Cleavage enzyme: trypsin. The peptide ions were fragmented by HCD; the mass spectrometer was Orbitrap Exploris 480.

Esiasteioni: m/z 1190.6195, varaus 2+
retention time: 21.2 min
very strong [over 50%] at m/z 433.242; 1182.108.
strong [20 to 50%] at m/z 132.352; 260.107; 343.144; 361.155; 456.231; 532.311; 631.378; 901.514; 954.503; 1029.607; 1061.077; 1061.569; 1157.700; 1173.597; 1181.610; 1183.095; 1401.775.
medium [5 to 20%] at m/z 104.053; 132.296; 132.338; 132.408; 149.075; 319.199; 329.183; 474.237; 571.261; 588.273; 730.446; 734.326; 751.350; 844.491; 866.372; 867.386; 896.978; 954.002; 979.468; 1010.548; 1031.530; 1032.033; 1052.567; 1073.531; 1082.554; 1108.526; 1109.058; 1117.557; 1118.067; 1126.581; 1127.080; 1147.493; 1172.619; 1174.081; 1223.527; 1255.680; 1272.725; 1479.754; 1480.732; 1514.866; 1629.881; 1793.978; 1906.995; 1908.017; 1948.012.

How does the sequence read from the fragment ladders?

Precursor neutral mass is 2379.224 Da (m/z 1190.6195, charge state 2+).

y series, read from the C-terminus, beginning at water plus a proton (19.018):
y ion 319.199: +300.181 = a gap (residues unknown)
y ion 433.242: +114.043 = N
y ion 532.311: +99.069 = V
y ion 631.378: +99.067 = V
y ion 730.446: +99.068 = V
y ion 844.491: +114.045 = N
y ion 901.514: +57.023 = G
y ion 1029.607: +128.093 = K
y ion 1157.700: +128.093 = K
y ion 1272.725: +115.025 = D
y ion 1401.775: +129.050 = E
y ion 1514.866: +113.091 = L/I
y ion 1629.881: +115.015 = D
y ion 1906.995: +277.114 = a gap, perhaps N + Y
From the final y ion to the whole peptide (MH+): 473.24 = a gap (residues unknown)

With a proton (1.007) as the starting point, the b ladder from the N-terminus reads:
b2 260.107: +259.100 = a gap, perhaps C + R, or M + Q
b3 361.155: +101.048 = T
b4 474.237: +113.082 = L/I
b5 588.273: +114.036 = N
b6 751.350: +163.077 = Y
b7 866.372: +115.022 = D
b8 979.468: +113.096 = L/I
b10 1223.527: +244.059 = a gap, perhaps D + E

So far the sequence reads [gap 259.100]TLNYDLEDKKGNVVVN[gap 300.181], with masses in place of the unread parts. Read L as L or I.

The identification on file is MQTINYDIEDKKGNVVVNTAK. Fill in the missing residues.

MQ accounts for the 259.100 gap (calc. 259.099).
TAK accounts for the 300.181 gap (calc. 300.180).
The peptide's calculated mass is 2379.210 Da.

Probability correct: 0.99
Fragment annotation: 1182.108 = precursor-NH3++; 433.242 = y4; 361.155 = b3; 532.311 = y5; 1157.700 = y11; 1181.610 = precursor-H2O++; 260.107 = b2; 901.514 = y9; 954.503 = y17++ M+1; 343.144 = b3-H2O; 1029.607 = y10; 1401.775 = y13; 1061.077 = y19++; 631.378 = y6; 456.231 = b4-H2O; 1272.725 = y12; 954.002 = y17++; 1514.866 = y14; 1629.881 = y15; 866.372 = b7; 1118.067 = b20++ M+1; 319.199 = y3; 1223.527 = b10; 751.350 = b6; 1010.548 = y18++; 474.237 = b4; 1032.033 = b18++ M+1; 588.273 = b5; 1073.531 = b19-NH3++; 1117.557 = b20++; 104.053 = M immonium; 1906.995 = y17; 844.491 = y8; 1109.058 = b20-NH3++; 571.261 = b5-NH3; 1948.012 = b17; 896.978 = y16++; 730.446 = y7; 329.183 = int(TIN); 979.468 = b8; 1031.530 = b18++; 734.326 = b6-NH3; 1052.567 = y19-NH3++